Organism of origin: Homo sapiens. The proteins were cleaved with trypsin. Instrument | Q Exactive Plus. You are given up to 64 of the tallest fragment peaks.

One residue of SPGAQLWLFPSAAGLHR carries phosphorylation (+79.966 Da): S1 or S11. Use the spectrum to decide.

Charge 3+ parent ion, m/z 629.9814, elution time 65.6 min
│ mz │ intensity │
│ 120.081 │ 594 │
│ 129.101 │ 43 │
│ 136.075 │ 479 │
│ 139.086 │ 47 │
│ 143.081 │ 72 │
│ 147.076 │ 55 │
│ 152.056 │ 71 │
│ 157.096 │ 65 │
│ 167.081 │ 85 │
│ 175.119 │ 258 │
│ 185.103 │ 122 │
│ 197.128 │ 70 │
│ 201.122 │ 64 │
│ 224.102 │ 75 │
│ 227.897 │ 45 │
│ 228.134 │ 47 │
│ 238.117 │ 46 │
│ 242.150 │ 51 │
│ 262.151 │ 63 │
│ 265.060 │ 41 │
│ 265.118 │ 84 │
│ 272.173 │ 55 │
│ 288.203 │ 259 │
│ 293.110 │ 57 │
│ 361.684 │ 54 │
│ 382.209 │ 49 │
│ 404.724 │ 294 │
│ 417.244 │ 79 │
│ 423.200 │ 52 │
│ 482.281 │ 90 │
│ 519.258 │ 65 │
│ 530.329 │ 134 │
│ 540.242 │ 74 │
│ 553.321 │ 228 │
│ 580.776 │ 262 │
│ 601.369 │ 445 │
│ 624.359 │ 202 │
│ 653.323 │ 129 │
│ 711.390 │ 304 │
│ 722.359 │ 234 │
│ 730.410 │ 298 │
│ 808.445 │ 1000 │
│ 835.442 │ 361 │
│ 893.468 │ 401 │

When tested against y8 2+ at 404.724, y7 at 711.390 and y8 at 808.445, the placement at S1 holds and the placement at S11 does not. The modified site is S1, giving S(+79.97)PGAQLWLFPSAAGLHR.

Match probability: 0.99
Labelled peaks:
y8: 808.45
F immonium: 120.08
b8-H3PO4: 835.44
y7: 711.39
y8 2+: 404.72
y1: 175.12
b7-H3PO4: 722.36
y5: 553.32
y6: 624.36
y4: 482.28
b2-H3PO4: 167.08
b3-H3PO4: 224.10
internal-AA: 143.08
b5-H3PO4: 423.20
internal-QL: 242.15
b2: 265.06